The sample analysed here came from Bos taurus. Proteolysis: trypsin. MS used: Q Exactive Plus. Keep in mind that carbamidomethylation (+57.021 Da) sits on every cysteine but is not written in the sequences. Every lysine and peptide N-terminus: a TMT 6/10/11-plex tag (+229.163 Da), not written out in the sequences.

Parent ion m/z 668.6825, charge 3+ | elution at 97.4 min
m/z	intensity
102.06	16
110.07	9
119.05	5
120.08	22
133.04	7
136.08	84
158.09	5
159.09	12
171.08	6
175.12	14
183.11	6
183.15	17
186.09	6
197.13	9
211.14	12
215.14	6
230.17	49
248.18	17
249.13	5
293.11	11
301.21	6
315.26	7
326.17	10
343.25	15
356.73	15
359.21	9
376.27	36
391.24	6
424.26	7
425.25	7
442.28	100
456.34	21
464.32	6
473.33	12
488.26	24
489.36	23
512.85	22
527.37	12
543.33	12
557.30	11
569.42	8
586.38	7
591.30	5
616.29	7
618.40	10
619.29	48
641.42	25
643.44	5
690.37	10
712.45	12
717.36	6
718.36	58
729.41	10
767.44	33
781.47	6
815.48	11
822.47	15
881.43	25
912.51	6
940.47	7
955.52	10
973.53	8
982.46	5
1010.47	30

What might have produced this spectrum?
  EEMVYELNPLDPLGR: 99%

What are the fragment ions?
  175.12 y1 +R
  442.28 y4 +PLG
  557.30 y5 +D
  767.44 y7 +PL
  359.21 b1 +E
  488.26 b2 +E
  619.29 b3 +M
  718.36 b4 +V
  881.43 b5 +Y
  1010.47 b6 +E
  158.09 y1-NH3
  424.26 y4-H2O
  425.25 y4-NH3
  591.30 a3
  690.37 a4
  183.15 PL-CO internal
  211.14 PL internal
  293.11 YE internal
  326.17 PLD internal
  102.06 E immonium
  136.08 Y immonium
  230.17 intact tag